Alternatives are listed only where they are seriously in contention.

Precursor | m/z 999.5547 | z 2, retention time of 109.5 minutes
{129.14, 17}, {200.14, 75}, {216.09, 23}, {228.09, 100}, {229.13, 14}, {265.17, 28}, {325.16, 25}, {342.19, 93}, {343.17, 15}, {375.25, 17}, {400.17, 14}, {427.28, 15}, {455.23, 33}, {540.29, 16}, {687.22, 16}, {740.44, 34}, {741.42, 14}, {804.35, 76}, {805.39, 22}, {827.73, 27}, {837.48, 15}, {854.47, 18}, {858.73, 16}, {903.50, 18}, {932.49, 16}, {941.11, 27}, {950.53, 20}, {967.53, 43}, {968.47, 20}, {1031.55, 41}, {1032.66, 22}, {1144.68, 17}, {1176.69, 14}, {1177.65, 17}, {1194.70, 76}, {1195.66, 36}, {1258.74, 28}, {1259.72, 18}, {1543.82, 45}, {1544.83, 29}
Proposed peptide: NINIGDLNIKVPNLSQFV - almost certain
PTMs: none
Chemical formula: C90H148N24O27
Monoisotopic mass: 1997.0946 Da
Precursor error: +0.1 ppm
Explained intensity: 86%
Bond coverage: 10 of 17
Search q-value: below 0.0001
Source protein: AP-3 complex subunit sigma-2 (Ap3s2, Q8BSZ2)
Organism: Mus musculus
Precursor neutral mass: 1997.095 Da
Marked peaks: 228.09 [b2], 342.19 [b3], 804.35 [y7], 1194.70 [b11], 200.14 [a2], 1543.82 [y14], 967.53 [b9], 1031.55 [y9], 1195.66 [b11 isotope], 740.44 [b7], 455.23 [b4], 1544.83 [y14 isotope], 265.17 [y2], 1258.74 [y11], 941.11 [b17++], 325.16 [b3-NH3], 1032.66 [y9 isotope], 805.39 [y7 isotope], 968.47 [b9 isotope], 950.53 [b9-NH3], 903.50 [y8], 854.47 [b8], 1259.72 [y11 isotope], 375.25 [y3-H2O], 1144.68 [y10], 1177.65 [b11-NH3], 837.48 [b8-NH3], 427.28 [a4], 741.42 [b7 isotope], 1176.69 [b11-H2O]

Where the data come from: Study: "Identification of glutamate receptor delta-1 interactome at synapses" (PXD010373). Taxon: Mus musculus. Enzyme used for proteolysis: trypsin. The measurements used Orbitrap Fusion Lumos as the mass spectrometer and HCD for fragmentation. Fragment m/z values are accurate only to about 0.5.